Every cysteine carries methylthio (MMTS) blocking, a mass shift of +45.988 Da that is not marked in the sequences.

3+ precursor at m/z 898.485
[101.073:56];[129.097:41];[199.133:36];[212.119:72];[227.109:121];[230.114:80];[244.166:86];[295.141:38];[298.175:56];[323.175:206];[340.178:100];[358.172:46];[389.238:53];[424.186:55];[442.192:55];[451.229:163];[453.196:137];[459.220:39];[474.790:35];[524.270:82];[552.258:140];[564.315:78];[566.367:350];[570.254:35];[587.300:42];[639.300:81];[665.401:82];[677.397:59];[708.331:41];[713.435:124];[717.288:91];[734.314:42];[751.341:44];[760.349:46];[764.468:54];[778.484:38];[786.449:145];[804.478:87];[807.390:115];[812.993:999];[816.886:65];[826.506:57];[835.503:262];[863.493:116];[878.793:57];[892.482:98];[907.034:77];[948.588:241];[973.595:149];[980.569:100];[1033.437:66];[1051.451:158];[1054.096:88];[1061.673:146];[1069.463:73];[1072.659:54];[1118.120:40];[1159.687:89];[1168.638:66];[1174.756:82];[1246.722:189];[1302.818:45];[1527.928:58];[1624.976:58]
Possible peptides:
* QTQTQM(ox)FSTPPQQLILGIIYNKK 0.99
Modified residues: oxidation on M6 | Formula: C121H197N31O36S | Monoisotopic mass: 2692.4258 Da | Explained intensity: 52% | Order taken from the database: Q1-T2, Q5-M6, S8-T9, P11-Q12, I19-K23
Annotated peaks: 101.073 -> a1; 230.114 -> b2; 358.172 -> b3; 442.192 -> b4-17; 451.229 -> internal PPQQ; 459.220 -> b4; 564.315 -> internal PPQQL; 570.254 -> b5-17; 665.401 -> y5; 677.397 -> internal PPQQLI; 717.288 -> b6-17; 734.314 -> b6; 764.468 -> y13^2; 778.484 -> y6; 804.478 -> y14-17^2; 812.993 -> y14^2; 835.503 -> y7; 892.482 -> parent-18^3; 907.034 -> y16^2; 948.588 -> y8; 980.569 -> y17^2; 1051.451 -> b9-18; 1061.673 -> y9; 1069.463 -> b9; 1118.120 -> y19^2; 1168.638 -> y20^2; 1174.756 -> y10; 1302.818 -> y11; 1527.928 -> y13; 1624.976 -> y14

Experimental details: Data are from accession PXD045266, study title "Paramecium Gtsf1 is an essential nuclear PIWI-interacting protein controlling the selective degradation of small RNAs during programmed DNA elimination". The sample was sourced from Paramecium triaurelia. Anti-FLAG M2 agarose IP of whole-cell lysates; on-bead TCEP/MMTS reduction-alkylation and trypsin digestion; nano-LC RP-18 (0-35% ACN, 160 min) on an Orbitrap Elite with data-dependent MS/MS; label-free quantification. Recorded for this sample: strain: 51; material: whole cells; time: about 1.5 h before onset of autogamy; extract: anti-FLAG immunoprecipitation. The peptides come from proteins digested with trypsin. The measurements were made on LTQ Orbitrap Elite.